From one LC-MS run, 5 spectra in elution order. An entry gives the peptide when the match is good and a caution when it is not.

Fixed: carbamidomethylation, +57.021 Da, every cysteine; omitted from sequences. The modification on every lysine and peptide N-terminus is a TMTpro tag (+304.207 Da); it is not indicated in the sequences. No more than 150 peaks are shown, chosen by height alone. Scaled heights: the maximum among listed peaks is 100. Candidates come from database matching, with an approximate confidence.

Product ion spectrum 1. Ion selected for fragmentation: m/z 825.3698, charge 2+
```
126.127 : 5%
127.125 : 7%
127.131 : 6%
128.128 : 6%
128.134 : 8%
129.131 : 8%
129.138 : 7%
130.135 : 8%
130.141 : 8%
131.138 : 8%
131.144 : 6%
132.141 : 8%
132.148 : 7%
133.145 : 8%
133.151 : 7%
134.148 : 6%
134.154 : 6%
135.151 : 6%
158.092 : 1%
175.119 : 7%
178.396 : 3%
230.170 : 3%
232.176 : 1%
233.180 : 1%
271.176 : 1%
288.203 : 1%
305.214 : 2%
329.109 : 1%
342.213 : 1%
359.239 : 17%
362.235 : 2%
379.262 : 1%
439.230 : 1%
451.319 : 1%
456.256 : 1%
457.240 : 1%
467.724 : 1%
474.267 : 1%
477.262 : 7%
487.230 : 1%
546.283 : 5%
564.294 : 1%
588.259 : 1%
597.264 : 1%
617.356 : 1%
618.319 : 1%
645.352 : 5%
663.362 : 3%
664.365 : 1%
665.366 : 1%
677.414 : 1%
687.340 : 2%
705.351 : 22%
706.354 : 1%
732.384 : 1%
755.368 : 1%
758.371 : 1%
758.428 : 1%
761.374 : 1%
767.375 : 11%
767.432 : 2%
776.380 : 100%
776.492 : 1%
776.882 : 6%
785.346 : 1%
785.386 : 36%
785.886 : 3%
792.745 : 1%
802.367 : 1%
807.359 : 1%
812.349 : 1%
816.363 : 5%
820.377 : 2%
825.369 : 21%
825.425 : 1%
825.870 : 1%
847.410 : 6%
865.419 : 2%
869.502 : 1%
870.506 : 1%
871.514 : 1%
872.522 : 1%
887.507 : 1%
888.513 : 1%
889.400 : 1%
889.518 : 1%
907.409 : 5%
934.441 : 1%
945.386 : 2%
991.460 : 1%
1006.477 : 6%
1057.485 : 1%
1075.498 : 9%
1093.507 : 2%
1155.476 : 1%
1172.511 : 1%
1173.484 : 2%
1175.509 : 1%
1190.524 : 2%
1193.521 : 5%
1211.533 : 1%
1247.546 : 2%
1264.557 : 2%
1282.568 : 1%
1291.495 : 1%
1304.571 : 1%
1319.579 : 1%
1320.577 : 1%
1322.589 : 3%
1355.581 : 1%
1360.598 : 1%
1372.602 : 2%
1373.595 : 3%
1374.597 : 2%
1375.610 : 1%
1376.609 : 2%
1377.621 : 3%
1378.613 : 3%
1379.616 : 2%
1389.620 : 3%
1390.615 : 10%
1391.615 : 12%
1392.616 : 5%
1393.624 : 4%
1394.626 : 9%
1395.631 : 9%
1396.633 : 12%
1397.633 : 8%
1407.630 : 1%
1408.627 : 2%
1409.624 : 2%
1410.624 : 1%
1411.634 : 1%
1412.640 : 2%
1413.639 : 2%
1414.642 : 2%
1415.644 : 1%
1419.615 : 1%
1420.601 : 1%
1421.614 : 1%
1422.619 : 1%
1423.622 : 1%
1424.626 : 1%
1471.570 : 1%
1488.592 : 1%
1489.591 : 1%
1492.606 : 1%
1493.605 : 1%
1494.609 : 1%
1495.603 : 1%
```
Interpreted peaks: 175.119 (y1), 288.203 (y2), 359.239 (y3), 474.267 (y4), 618.319 (y6), 705.351 (y7), 820.377 (y8), 907.409 (y9), 1006.477 (y10), 1173.484 (y11), 362.235 (b1), 477.262 (b2), 945.386 (b6), 1291.495 (b10), 158.092 (y1-17), 271.176 (y2-17), 342.213 (y3-17), 456.256 (y4-18), 457.240 (y4-17), 687.340 (y7-18), 802.367 (y8-18), 889.400 (y9-18), 1075.498 (y11-98), 1190.524 (y12-98), 546.283 (b3-98), 645.352 (b4-98), 732.384 (b5-98), 812.349 (b5-18), 847.410 (b6-98), 934.441 (b7-98), 991.460 (b8-98), 1193.521 (b10-98), 1264.557 (b11-98), 776.380 (precursor-98^2), 816.363 (precursor-18^2), 825.369 (precursor^2), 305.214 (intact tag), 126.127 (reporter ion), 127.125 (reporter ion), 127.131 (reporter ion), 128.128 (reporter ion), 128.134 (reporter ion), 129.131 (reporter ion), 129.138 (reporter ion), 130.135 (reporter ion), 130.141 (reporter ion), 131.138 (reporter ion), 131.144 (reporter ion), 132.141 (reporter ion), 132.148 (reporter ion), 133.145 (reporter ion), 133.151 (reporter ion), 134.148 (reporter ion), 134.154 (reporter ion), 135.151 (reporter ion), 706.354 (y7 M+1), 776.882 (precursor-98^2 M+1), 825.870 (precursor^2 M+1)
Rank 1: GDS[Phospho]VSDSGSDALR
Estimated probability: 99%

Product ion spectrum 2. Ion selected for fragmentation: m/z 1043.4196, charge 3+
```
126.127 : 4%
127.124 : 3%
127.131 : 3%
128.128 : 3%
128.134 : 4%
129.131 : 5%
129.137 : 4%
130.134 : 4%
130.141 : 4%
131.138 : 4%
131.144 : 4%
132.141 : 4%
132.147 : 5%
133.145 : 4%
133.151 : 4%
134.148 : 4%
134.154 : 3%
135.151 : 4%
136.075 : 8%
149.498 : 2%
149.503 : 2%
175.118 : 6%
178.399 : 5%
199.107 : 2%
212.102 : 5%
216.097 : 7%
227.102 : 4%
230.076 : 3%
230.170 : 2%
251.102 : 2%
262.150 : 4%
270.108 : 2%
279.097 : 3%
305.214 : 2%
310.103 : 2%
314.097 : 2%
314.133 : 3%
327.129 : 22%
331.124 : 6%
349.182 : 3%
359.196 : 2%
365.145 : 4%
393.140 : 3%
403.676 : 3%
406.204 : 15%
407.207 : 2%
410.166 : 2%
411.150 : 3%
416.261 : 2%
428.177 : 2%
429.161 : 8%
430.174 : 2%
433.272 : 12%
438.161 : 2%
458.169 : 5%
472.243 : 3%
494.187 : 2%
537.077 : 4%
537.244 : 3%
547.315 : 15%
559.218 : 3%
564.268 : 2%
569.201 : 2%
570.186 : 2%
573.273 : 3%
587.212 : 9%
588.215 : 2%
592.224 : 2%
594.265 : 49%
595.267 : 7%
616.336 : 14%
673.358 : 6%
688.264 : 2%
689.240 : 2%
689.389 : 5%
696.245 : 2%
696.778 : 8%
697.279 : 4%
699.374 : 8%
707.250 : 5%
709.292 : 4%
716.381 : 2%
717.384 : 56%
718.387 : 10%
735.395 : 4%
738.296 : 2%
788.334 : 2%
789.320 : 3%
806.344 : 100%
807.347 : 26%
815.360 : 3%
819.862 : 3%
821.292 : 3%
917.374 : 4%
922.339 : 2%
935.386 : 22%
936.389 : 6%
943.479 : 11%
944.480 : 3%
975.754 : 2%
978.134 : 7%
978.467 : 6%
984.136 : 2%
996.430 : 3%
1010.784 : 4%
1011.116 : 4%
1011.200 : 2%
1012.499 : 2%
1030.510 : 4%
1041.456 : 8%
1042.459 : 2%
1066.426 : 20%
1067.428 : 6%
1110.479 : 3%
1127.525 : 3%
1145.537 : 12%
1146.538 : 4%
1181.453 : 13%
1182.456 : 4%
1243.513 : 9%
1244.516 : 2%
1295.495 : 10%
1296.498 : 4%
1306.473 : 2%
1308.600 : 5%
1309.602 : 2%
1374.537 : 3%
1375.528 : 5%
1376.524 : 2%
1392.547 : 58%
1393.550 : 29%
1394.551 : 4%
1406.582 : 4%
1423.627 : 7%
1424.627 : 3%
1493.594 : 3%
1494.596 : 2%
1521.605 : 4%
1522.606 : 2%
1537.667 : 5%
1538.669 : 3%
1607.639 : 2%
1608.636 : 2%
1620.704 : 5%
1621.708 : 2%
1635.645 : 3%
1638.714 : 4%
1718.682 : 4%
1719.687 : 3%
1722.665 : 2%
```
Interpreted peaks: 175.118 (y1), 262.150 (y2), 349.182 (y3), 406.204 (y4), 537.244 (y5), 594.265 (y6), 709.292 (y7), 806.344 (y8), 403.676 (y8^2), 935.386 (y9), 1066.426 (y10), 1181.453 (y11), 1295.495 (y12), 1392.547 (y13), 696.778 (y13^2), 1493.594 (y14), 1607.639 (y15), 1722.665 (y16), 433.272 (b1), 547.315 (b2), 815.360 (b4), 1041.456 (b6), 1243.513 (b8), 1406.582 (b9), 1521.605 (b10), 1635.645 (b11), 788.334 (y8-18), 789.320 (y8-17), 917.374 (y9-18), 1374.537 (y13-18), 1375.528 (y13-17), 688.264 (y13-17^2), 738.296 (y14-18^2), 616.336 (b3-98), 717.384 (b4-98), 943.479 (b6-98), 1030.510 (b7-98), 1110.479 (b7-18), 1145.537 (b8-98), 1308.600 (b9-98), 1423.627 (b10-98), 1537.667 (b11-98), 1638.714 (b12-98), 1718.682 (b12-18), 199.107 (int(TP)), 212.102 (int(PN)), 216.097 (int(NT)), 227.102 (int(PE)), 230.076 (int(DN)), 251.102 (int(DY-28)), 270.108 (int(PDG)), 279.097 (int(DY)), 314.133 (int(PES)), 327.129 (int(PND)), 331.124 (int(DNT)), 393.140 (int(YDN)), 428.177 (int(DNTP)), 429.161 (int(PESD)), 458.169 (int(PNDM)), 494.187 (int(YDNT)), 587.212 (int(PNDME)), 592.224 (int(PESDY)), 707.250 (int(PESDYD)), 136.075 (imm(Y)), 305.214 (intact tag), 126.127 (reporter ion), 127.124 (reporter ion), 127.131 (reporter ion), 128.128 (reporter ion), 128.134 (reporter ion), 129.131 (reporter ion), 129.137 (reporter ion), 130.134 (reporter ion), 130.141 (reporter ion), 131.138 (reporter ion), 131.144 (reporter ion), 132.141 (reporter ion), 132.147 (reporter ion), 133.145 (reporter ion), 133.151 (reporter ion), 134.148 (reporter ion), 134.154 (reporter ion), 135.151 (reporter ion), 407.207 (y4 M+1), 588.215 (int(PNDME) M+1), 595.267 (y6 M+1), 697.279 (y13^2 M+1), 718.387 (b4-98 M+1), 807.347 (y8 M+1), 936.389 (y9 M+1), 944.480 (b6-98 M+1), 1042.459 (b6 M+1), 1067.428 (y10 M+1), 1146.538 (b8-98 M+1), 1182.456 (y11 M+1), 1244.516 (b8 M+1), 1296.498 (y12 M+1), 1309.602 (b9-98 M+1), 1376.524 (y13-17 M+1), 1393.550 (y13 M+1), 1394.551 (y13 M+2), 1424.627 (b10-98 M+1), 1494.596 (y14 M+1), 1522.606 (b10 M+1), 1538.669 (b11-98 M+1), 1608.636 (y15 M+1), 1719.687 (b12-18 M+1)
Rank 1: QNS[Phospho]TPESDYDNTPNDMEPDGMGSSR
Estimated probability: 85%
Other contenders: QNST[Phospho]PESDYDNTPNDMEPDGMGSSR, 15%

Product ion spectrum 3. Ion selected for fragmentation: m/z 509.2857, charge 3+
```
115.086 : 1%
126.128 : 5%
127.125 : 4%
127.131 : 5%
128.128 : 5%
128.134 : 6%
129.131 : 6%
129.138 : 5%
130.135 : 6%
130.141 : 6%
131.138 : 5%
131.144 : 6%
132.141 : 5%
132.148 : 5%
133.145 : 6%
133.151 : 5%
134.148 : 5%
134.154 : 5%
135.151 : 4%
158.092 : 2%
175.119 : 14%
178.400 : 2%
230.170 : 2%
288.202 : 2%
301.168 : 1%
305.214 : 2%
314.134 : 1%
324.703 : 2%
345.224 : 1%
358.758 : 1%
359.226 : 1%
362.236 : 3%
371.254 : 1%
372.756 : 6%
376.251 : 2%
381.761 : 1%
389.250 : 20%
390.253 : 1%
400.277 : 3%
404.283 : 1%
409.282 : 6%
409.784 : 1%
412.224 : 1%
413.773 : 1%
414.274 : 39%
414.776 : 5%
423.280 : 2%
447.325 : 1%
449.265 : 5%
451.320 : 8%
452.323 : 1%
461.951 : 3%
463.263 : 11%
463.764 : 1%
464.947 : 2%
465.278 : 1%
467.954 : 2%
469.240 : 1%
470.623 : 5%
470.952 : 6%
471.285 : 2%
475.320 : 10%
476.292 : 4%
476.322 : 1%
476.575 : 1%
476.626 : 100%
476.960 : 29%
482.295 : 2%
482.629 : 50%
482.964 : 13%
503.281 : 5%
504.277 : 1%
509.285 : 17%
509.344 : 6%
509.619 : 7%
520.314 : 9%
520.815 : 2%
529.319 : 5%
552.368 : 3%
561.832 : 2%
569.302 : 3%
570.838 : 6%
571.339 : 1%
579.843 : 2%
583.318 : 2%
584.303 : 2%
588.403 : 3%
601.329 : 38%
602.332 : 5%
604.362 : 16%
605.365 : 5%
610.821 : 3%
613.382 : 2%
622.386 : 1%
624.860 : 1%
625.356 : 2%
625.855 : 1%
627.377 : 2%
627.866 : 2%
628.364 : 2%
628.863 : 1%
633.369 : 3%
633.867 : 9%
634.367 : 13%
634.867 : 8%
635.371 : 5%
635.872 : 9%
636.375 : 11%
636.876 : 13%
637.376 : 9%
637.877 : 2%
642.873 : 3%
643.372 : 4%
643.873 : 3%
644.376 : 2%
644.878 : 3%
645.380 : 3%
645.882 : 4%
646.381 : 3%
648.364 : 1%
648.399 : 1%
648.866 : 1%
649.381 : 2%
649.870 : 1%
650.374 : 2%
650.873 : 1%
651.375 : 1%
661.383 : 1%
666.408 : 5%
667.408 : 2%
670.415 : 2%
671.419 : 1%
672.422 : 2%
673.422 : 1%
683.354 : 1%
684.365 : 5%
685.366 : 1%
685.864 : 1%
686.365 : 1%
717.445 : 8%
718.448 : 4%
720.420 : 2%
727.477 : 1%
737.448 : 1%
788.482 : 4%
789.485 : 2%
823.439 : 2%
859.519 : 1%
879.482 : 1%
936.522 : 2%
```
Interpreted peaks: 175.119 (y1), 288.202 (y2), 389.250 (y3), 504.277 (y4), 601.329 (y5), 301.168 (y5^2), 362.236 (b1), 475.320 (b2), 588.403 (b3), 372.756 (b4^2), 463.263 (b5^2), 569.302 (b7^2), 158.092 (y1-17), 583.318 (y5-18), 584.303 (y5-17), 684.365 (y6-98), 727.477 (b4-17), 414.274 (b5-98^2), 520.314 (b7-98^2), 570.838 (b8-98^2), 610.821 (b8-18^2), 627.377 (b9-98^2), 447.325 (a2), 476.626 (precursor-98^3), 503.281 (precursor-18^3), 509.285 (precursor^3), 314.134 (int(PDT)), 305.214 (intact tag), 126.128 (reporter ion), 127.125 (reporter ion), 127.131 (reporter ion), 128.128 (reporter ion), 128.134 (reporter ion), 129.131 (reporter ion), 129.138 (reporter ion), 130.135 (reporter ion), 130.141 (reporter ion), 131.138 (reporter ion), 131.144 (reporter ion), 132.141 (reporter ion), 132.148 (reporter ion), 133.145 (reporter ion), 133.151 (reporter ion), 134.148 (reporter ion), 134.154 (reporter ion), 135.151 (reporter ion), 390.253 (y3 M+1), 414.776 (b5-98^2 M+1), 463.764 (b5^2 M+1), 476.322 (b2 M+1), 476.960 (precursor-98^3 M+1), 509.619 (precursor^3 M+1), 520.815 (b7-98^2 M+1), 571.339 (b8-98^2 M+1), 602.332 (y5 M+1), 685.366 (y6-98 M+1), 686.365 (y6-98 M+2)
Rank 1: GILRT[Phospho]PDTIR
Estimated probability: 99%

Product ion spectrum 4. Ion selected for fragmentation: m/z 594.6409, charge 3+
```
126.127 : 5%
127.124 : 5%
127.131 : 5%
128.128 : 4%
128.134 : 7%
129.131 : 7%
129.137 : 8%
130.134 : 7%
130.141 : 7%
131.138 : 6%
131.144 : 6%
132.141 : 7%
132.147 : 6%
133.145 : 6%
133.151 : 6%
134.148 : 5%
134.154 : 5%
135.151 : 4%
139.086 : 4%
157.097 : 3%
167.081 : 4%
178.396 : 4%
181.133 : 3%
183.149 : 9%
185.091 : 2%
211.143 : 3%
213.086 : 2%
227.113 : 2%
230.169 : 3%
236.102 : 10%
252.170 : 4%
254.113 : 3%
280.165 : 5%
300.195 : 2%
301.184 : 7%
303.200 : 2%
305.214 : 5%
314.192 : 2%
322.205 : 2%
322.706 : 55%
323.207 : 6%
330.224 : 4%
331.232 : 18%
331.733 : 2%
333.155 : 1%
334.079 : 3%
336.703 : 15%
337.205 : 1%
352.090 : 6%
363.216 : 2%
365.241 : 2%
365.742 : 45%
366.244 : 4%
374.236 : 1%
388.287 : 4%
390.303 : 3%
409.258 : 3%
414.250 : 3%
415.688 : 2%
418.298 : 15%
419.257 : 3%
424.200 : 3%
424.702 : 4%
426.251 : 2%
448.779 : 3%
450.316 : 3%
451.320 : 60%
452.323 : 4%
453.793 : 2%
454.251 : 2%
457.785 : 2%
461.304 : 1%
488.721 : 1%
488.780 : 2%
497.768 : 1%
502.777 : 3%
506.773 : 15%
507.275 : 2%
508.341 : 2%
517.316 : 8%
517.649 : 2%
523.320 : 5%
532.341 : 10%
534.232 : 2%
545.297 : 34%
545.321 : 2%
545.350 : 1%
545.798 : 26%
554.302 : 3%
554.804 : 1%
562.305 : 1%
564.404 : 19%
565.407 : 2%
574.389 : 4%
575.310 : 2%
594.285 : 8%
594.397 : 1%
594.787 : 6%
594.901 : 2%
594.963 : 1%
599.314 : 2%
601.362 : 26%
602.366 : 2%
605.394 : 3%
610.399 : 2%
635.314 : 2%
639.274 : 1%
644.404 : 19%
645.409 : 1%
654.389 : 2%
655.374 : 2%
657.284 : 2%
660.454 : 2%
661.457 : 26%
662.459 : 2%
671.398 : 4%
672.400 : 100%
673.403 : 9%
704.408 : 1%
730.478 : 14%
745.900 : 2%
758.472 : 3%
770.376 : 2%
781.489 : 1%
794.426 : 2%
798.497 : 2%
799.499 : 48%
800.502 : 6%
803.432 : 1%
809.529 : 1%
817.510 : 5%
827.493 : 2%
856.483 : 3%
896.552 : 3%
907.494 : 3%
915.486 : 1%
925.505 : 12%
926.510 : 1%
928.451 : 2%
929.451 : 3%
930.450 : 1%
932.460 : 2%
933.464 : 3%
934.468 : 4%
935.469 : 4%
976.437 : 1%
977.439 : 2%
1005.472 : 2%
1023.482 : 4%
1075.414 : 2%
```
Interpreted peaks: 451.320 (y1), 564.404 (y2), 661.457 (y3), 331.232 (y3^2), 915.486 (y5), 506.773 (y6^2), 418.298 (b1), 532.341 (b2), 770.376 (b4), 730.478 (y4-98), 365.742 (y4-98^2), 817.510 (y5-98), 409.258 (y5-98^2), 457.785 (y6-98^2), 497.768 (y6-18^2), 601.362 (b3-98), 672.400 (b4-98), 856.483 (b6-98), 1023.482 (b7-98), 390.303 (a1), 157.097 (int(PS-28)), 167.081 (int(PS-18)), 183.149 (int(PI-28)), 185.091 (int(PS)), 211.143 (int(PI)), 334.079 (int(PSS[Phospho]-18)), 352.090 (int(PSS[Phospho])), 305.214 (intact tag), 126.127 (reporter ion), 127.124 (reporter ion), 127.131 (reporter ion), 128.128 (reporter ion), 128.134 (reporter ion), 129.131 (reporter ion), 129.137 (reporter ion), 130.134 (reporter ion), 130.141 (reporter ion), 131.138 (reporter ion), 131.144 (reporter ion), 132.141 (reporter ion), 132.147 (reporter ion), 133.145 (reporter ion), 133.151 (reporter ion), 134.148 (reporter ion), 134.154 (reporter ion), 135.151 (reporter ion), 331.733 (y3^2 M+1), 366.244 (y4-98^2 M+1), 452.323 (y1 M+1), 507.275 (y6^2 M+1), 565.407 (y2 M+1), 602.366 (b3-98 M+1), 662.459 (y3 M+1), 673.403 (b4-98 M+1)
Rank 1: INS[Phospho]APSS[Phospho]PIK
Estimated probability: 99%

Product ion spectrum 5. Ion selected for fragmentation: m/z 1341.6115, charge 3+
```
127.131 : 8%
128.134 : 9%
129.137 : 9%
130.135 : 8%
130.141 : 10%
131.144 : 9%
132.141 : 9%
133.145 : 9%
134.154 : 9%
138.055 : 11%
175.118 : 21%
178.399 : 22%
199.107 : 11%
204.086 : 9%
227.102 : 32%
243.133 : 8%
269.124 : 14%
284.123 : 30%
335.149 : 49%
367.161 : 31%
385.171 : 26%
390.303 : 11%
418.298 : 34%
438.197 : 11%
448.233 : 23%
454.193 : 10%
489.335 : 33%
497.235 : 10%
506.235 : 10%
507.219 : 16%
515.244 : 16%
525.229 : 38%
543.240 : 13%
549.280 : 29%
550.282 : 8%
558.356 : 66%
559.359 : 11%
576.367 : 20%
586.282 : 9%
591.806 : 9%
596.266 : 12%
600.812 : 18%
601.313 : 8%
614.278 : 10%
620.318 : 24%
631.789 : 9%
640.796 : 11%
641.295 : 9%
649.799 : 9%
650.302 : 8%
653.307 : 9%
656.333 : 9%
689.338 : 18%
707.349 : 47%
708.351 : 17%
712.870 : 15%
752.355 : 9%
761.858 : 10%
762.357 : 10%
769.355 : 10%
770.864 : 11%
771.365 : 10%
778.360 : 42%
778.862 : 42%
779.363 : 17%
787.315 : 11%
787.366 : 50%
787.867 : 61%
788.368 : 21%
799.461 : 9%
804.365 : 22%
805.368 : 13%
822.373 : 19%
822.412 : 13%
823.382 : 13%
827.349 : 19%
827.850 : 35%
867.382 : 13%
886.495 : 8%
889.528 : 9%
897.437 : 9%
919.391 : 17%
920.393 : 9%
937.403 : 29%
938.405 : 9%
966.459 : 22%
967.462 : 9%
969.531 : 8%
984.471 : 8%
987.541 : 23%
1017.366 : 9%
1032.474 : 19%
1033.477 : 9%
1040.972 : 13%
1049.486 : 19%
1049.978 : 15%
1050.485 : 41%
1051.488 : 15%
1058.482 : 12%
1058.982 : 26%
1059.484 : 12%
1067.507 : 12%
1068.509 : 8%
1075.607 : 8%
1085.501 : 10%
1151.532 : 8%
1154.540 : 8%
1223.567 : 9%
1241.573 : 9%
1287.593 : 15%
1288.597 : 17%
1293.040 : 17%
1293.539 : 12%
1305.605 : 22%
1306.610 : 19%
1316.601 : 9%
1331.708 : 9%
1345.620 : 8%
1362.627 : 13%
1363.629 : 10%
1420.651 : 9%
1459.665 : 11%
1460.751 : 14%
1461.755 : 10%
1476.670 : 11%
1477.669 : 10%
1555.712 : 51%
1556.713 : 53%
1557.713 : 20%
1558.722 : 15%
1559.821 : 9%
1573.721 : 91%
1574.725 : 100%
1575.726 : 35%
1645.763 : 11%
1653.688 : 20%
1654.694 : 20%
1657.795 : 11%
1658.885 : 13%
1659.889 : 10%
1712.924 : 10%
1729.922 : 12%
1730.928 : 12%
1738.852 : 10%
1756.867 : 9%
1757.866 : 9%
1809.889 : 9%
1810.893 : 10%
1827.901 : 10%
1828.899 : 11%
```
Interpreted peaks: 175.118 (y1), 335.149 (y2), 448.233 (y3), 549.280 (y4), 620.318 (y5), 707.349 (y6), 822.373 (y7), 937.403 (y8), 1050.485 (y9), 1151.532 (y10), 1305.605 (y12), 653.307 (y12^2), 1362.627 (y13), 1476.670 (y15), 1573.721 (y16), 787.366 (y16^2), 418.298 (b1), 489.335 (b2), 656.333 (b3), 897.437 (b6), 984.471 (b7), 1316.601 (b11), 1657.795 (b14), 1756.867 (b15), 1827.901 (b16), 689.338 (y6-18), 804.365 (y7-18), 919.391 (y8-18), 1032.474 (y9-18), 596.266 (y11-17^2), 1287.593 (y12-18), 1555.712 (y16-18), 778.360 (y16-18^2), 558.356 (b3-98), 822.412 (b5-18), 799.461 (b6-98), 886.495 (b7-98), 966.459 (b7-18), 987.541 (b8-98), 1067.507 (b8-18), 1154.540 (b9-18), 1241.573 (b10-18), 1331.708 (b12-98), 1460.751 (b13-98), 1559.821 (b14-98), 1658.885 (b15-98), 1738.852 (b15-18), 1729.922 (b16-98), 1809.889 (b16-18), 390.303 (a1), 199.107 (int(PE-28)), 227.102 (int(PE)), 243.133 (int(LE)), 269.124 (int(PGGG)), 284.123 (int(PEG)), 385.171 (int(PEGT)), 127.131 (reporter ion), 128.134 (reporter ion), 129.137 (reporter ion), 130.135 (reporter ion), 130.141 (reporter ion), 131.144 (reporter ion), 132.141 (reporter ion), 133.145 (reporter ion), 134.154 (reporter ion), 550.282 (y4 M+1), 559.359 (b3-98 M+1), 708.351 (y6 M+1), 778.862 (y16-18^2 M+1), 779.363 (y16-18^2 M+2), 787.867 (y16^2 M+1), 788.368 (y16^2 M+2), 805.368 (y7-18 M+1), 823.382 (y7 M+1), 920.393 (y8-18 M+1), 938.405 (y8 M+1), 967.462 (b7-18 M+1), 1033.477 (y9-18 M+1), 1051.488 (y9 M+1), 1068.509 (b8-18 M+1), 1288.597 (y12-18 M+1), 1306.610 (y12 M+1), 1363.629 (y13 M+1), 1461.755 (b13-98 M+1), 1477.669 (y15 M+1), 1556.713 (y16-18 M+1), 1557.713 (y16-18 M+2), 1558.722 (y16-18 M+3), 1574.725 (y16 M+1), 1575.726 (y16 M+2), 1659.889 (b15-98 M+1), 1730.928 (b16-98 M+1), 1757.866 (b15 M+1), 1810.893 (b16-18 M+1), 1828.899 (b16 M+1)
Rank 1: LAS[Phospho]PSGSTSSGLEVVAPEGTS[Phospho]APGGGPGTLDDSATICR
Estimated probability: 60%
Other contenders: LAS[Phospho]PSGSTSSGLEVVAPEGT[Phospho]SAPGGGPGTLDDSATICR, 35%

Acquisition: The sample is from Homo sapiens. The study examines the dependency of acute leukemia cells on noncanonical PI3Kγ signaling, including PAK1 as a substrate, and the effects of the PI3Kγ inhibitor eganelisib. These runs are two injections of one TMTpro-18plex multiplexed phosphopeptide-enriched sample, so the conditions are mixed within each run. Urea lysis, reduction/alkylation, LysC/trypsin digestion, TMTpro-18plex labelling, Fe-NTA phosphopeptide enrichment (mini-phos), StageTip desalting; nanoLC on Accucore C18 column, Orbitrap Fusion Lumos with FAIMSpro, high-resolution MS2. Sample details: extract: phosphopeptide enrichment (Fe-NTA). The digesting enzyme was trypsin. Instrument: Orbitrap Fusion Lumos, HCD.